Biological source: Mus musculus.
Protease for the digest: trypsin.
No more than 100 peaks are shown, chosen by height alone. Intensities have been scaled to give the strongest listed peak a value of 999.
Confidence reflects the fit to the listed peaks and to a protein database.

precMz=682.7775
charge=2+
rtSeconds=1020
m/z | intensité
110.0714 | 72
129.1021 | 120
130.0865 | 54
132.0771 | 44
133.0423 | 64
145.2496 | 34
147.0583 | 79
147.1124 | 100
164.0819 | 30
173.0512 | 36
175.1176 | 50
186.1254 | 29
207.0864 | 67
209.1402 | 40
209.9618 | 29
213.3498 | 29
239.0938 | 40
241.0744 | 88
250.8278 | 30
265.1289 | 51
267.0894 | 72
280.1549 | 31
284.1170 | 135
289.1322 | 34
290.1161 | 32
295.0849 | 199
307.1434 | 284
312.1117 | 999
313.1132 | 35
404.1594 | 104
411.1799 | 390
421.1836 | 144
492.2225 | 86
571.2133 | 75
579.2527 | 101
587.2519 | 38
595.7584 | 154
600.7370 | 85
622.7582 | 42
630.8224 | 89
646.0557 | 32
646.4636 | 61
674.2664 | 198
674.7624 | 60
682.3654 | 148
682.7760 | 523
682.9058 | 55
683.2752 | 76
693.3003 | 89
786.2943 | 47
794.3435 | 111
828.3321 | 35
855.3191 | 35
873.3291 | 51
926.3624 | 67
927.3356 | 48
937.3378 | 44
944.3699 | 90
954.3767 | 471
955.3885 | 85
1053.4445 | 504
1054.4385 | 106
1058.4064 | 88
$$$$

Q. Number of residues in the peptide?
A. 11 residues long.

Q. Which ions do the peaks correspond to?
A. 110.0714 -> Imm-H; 129.1021 -> y1-H2O; 130.0865 -> y1-NH3; 133.0423 -> Imm-C(cam); 147.0583 -> a1; 147.1124 -> y1; 284.1170 -> a2; 289.1322 -> y2-H2O; 290.1161 -> y2-NH3; 307.1434 -> y2; 312.1117 -> b2; 313.1132 -> b2 iso1; 404.1594 -> y3-NH3; 411.1799 -> b3; 421.1836 -> y3; 492.2225 -> y4; 571.2133 -> b4; 579.2527 -> y5; 595.7584 -> y10^2+; 674.2664 -> precursor-NH3^2+; 674.7624 -> precursor-NH3^2+ iso1; 682.7760 -> precursor^2+; 683.2752 -> precursor^2+ iso1; 693.3003 -> y6; 786.2943 -> b6; 794.3435 -> y7; 855.3191 -> b7-H2O; 873.3291 -> b7; 926.3624 -> b8-H2O; 927.3356 -> b8-NH3; 937.3378 -> y8-NH3; 944.3699 -> b8; 954.3767 -> y8; 955.3885 -> y8 iso1; 1053.4445 -> y9; 1054.4385 -> y9 iso1; 1058.4064 -> b9

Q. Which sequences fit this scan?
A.
  C(+71.04)HVC(+57.02)TNSANC(+57.02)K [0.90]

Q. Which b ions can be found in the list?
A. b2, b3, b4, b6, b7, b8 and b9.

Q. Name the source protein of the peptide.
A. Lymphocyte antigen 6D (Ly6d, P35459), residues 23 to 33.